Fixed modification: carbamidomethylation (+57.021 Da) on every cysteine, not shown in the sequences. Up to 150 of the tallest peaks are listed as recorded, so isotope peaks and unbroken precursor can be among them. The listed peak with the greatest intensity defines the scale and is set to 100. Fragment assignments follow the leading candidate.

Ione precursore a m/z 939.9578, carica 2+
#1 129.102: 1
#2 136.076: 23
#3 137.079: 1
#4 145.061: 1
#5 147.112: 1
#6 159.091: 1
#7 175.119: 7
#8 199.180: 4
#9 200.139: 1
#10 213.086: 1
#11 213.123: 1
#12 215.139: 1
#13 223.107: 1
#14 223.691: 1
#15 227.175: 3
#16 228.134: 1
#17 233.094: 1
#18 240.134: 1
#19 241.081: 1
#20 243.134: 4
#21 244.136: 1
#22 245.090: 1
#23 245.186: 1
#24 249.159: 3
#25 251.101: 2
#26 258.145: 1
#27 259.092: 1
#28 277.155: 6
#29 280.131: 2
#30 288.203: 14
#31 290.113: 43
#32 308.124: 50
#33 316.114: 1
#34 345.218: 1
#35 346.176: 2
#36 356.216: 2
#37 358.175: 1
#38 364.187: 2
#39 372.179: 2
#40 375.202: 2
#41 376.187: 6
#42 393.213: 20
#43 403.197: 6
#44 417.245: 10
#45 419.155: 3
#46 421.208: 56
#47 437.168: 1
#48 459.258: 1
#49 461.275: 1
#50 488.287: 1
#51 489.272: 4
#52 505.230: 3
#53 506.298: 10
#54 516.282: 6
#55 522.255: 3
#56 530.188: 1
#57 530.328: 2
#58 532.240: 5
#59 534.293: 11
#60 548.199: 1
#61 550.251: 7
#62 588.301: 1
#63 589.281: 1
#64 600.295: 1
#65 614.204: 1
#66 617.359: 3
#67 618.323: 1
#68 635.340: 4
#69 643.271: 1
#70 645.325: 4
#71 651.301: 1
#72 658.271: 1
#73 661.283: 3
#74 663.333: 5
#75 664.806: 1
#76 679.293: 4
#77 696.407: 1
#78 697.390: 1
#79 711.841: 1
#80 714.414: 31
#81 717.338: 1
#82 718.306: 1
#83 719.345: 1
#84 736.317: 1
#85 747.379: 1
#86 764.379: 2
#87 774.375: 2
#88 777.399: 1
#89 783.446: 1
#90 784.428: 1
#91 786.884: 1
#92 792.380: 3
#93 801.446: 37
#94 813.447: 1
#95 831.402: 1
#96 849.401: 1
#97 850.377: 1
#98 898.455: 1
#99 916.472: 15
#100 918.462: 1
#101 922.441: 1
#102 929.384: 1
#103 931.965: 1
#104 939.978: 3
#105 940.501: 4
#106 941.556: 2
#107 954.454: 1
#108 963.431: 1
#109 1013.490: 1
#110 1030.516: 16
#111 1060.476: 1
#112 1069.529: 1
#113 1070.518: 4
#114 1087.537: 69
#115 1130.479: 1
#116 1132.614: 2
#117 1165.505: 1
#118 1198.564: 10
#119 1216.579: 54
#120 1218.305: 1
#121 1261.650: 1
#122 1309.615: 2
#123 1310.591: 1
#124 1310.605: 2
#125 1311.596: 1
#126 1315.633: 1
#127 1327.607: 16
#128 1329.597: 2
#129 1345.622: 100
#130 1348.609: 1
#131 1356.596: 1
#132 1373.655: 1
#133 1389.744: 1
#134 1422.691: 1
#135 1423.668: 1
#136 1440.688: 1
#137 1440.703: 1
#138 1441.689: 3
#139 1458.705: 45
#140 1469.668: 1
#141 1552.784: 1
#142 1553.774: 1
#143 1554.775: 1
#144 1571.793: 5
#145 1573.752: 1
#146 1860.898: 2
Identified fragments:
* 136.076 = imm. Y
* 137.079 = imm. Y isotope
* 145.061 = b2
* 175.119 = y1
* 199.180 = internal-LI-CO
* 215.139 = internal-IE-CO
* 223.107 = internal-SY-CO
* 227.175 = internal-LI
* 233.094 = internal-SY-H2O
* 241.081 = internal-EE-H2O
* 243.134 = internal-IE
* 244.136 = internal-IE isotope
* 249.159 = internal-YL-CO
* 251.101 = internal-SY
* 259.092 = internal-EE
* 277.155 = internal-YL
* 280.131 = a3
* 288.203 = y2
* 290.113 = b3-H2O
* 308.124 = b3
* 316.114 = internal-EEG
* 346.176 = internal-SYL-H2O
* 356.216 = internal-LIE
* 364.187 = internal-SYL
* 393.213 = a4
* 403.197 = b4-H2O
* 417.245 = y3
* 421.208 = b4
* 506.298 = a5
* 516.282 = b5-H2O
* 530.328 = y4
* 534.293 = b5
* 617.359 = y5
* 635.340 = a6
* 645.325 = b6-H2O
* 663.333 = b6
* 664.806 = y12-NH3++
* 696.407 = y6-H2O
* 697.390 = y6-NH3
* 714.414 = y6
* 764.379 = a7
* 777.399 = y14-H2O++
* 792.380 = b7
* 801.446 = y7
* 849.401 = b8
* 898.455 = y8-H2O
* 916.472 = y8
* 1013.490 = y9-NH3
* 1030.516 = y9
* 1069.529 = y10-H2O
* 1070.518 = y10-NH3
* 1087.537 = y10
* 1165.505 = b11
* 1198.564 = y11-H2O
* 1216.579 = y11
* 1327.607 = y12-H2O
* 1345.622 = y12
* 1440.703 = y13-H2O
* 1441.689 = y13-NH3
* 1458.705 = y13
* 1553.774 = y14-H2O
* 1554.775 = y14-H2O isotope
* 1571.793 = y14
Possible sequences:
* GSYLIEEGNDSPSLELR, confident
Modifications: none
Monoisotopic mass: 1877.9007 Da
Error: +0.2 ppm
Explained intensity: 88%
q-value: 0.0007
Cleavage: one end was not made by the enzyme
Order not fixed by the main ion series: G1-S2

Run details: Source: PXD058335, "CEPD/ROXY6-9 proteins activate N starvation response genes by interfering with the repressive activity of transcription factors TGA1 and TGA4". Sampled organism(s): Arabidopsis thaliana. Conditions of this sample: strain: Col-0; material: root; treatment: biotin 150 µM, 1 h; extract: streptavidin pull-down of biotinylated proteins. Protein digestion was performed with trypsin. Tandem mass spectra were obtained on Q Exactive HF. Charge deconvolution was applied to those fragments whose charge was readable.